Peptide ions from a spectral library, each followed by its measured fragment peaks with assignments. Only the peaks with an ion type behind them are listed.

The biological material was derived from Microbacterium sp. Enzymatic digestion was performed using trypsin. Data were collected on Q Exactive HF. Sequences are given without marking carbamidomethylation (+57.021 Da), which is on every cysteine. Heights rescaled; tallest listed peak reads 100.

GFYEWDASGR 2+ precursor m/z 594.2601
(84.045 2) imm E-H2O|(102.055 3) imm E|(120.082 17) imm F|(136.076 100) imm Y|
(159.093 3) imm W|(175.119 10) y1|(177.102 21) a2|(205.097 3) b2|
(265.119 5) int YE-CO|(293.114 8) int YE|(390.212 16) y4|(505.233 17) y5|
(691.313 25) y6|(820.361 13) y7|(983.419 4) y8
Reliability: near certain